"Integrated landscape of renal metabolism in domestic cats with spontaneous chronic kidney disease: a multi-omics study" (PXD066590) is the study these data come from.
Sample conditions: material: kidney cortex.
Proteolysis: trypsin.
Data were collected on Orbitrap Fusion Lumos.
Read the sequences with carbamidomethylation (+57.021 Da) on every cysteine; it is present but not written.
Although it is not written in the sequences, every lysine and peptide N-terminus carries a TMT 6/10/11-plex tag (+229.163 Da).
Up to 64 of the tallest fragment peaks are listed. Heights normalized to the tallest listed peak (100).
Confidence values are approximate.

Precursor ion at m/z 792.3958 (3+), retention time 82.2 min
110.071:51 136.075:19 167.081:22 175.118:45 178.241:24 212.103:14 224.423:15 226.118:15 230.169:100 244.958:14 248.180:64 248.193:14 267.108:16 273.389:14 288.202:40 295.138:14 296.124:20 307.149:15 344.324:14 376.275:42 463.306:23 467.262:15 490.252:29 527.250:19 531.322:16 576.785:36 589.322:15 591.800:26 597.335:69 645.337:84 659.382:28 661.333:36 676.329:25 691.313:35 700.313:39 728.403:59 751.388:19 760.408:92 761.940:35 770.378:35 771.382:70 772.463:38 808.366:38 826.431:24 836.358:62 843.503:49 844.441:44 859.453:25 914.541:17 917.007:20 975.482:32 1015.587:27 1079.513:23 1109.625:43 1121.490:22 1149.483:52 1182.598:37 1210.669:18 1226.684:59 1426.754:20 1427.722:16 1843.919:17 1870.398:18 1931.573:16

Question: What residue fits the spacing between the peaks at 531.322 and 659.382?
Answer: That is a gap of 128.060, so it matches glutamine (Q) (residue mass 128.059).

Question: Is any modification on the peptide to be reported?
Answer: No, none to report.

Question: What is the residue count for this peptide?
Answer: It has 20 residues.

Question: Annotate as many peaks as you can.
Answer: 175.118 y1; 531.322 y5; 659.382 y6; 772.463 y7; 843.503 y8; 914.541 y9; 1015.587 y10; 1226.684 y12; 676.329 b4; 836.358 b5; 1149.483 b8; 808.366 a5; 1121.490 a8; 230.169 cleaved tag

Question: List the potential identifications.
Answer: ACQSCPSEPNTAALQTALAR (firm)